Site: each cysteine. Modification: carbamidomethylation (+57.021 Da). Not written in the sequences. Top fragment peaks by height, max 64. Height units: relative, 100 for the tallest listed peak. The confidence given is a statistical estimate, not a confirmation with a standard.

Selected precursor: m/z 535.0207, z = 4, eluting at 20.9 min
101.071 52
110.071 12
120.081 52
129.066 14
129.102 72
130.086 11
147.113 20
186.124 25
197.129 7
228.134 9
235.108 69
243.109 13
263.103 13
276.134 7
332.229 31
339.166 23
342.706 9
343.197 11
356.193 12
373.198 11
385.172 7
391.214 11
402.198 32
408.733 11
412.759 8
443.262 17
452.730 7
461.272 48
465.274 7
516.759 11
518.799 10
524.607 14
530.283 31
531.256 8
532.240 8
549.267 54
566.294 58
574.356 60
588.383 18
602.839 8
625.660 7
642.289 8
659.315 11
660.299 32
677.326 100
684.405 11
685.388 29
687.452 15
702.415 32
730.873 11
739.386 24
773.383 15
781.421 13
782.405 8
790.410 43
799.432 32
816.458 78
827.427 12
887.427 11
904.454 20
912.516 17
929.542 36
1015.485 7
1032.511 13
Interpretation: DFASCHLAQAPN[Deamidated]HVVVSRK - good, 85%
Molecular formula: C92H145N29O28S | Calculated mass: 2136.0535 Da | Precursor error: +0.1 ppm | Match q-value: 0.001 | Measured neutral mass: 2136.054 Da | Residues the ladder does not order: D1-F2, A3-A10, P11-N12, V15-R18
Fragment matches:
101.071: imm. Q
110.071: imm. H
120.081: imm. F
129.102: y1-H2O
130.086: y1-NH3
147.113: y1
235.108: a2
263.103: b2
412.759: y7^2
461.272: y8-H2O^2
518.799: y9^2
588.383: y5
625.660: y17^3
687.452: y6

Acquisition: The sample analysed here came from Mus musculus. Sample details: material: blood plasma. Enzymatic digestion was performed using trypsin. Ions fragmented via HCD.